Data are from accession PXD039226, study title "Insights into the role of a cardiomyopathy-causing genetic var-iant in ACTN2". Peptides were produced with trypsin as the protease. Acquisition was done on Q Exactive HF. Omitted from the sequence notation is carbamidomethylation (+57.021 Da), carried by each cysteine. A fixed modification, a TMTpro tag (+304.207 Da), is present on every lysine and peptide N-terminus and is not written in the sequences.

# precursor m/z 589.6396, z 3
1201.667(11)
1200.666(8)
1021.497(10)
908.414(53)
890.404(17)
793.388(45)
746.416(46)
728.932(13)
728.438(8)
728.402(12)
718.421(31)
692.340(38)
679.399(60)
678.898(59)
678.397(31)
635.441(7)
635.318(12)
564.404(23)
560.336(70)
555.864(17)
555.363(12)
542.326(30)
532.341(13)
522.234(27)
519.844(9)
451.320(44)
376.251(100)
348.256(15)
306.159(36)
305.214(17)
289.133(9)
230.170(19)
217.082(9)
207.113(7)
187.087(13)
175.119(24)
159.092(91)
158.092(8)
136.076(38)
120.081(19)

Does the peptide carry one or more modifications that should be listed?
None.

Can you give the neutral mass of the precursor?
It is 1765.897 Da, since (m/z − 1.00728) × 3 gives that value.

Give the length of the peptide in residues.
Residues: 13.

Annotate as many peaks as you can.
{"158.09": "y1-NH3", "159.09": "imm. W", "175.12": "y1", "217.08": "internal DT", "289.13": "y2-NH3", "305.21": "cleaved tag", "306.16": "y2", "348.26": "a1", "376.25": "b1", "522.23": "y4", "532.34": "a3", "542.33": "b3-H2O", "560.34": "b3", "635.32": "y5", "692.34": "y6", "718.42": "a4", "728.40": "b4-H2O", "746.42": "b4", "793.39": "y7", "890.40": "y8-H2O", "908.41": "y8", "1021.50": "y9"}

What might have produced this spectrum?
APSWIDTGLSEMR (prob. 99%)

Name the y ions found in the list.
y1, y2, y4, y5, y6, y7, y8 and y9.

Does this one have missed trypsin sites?
No missed sites.

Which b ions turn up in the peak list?
b1, b3 and b4.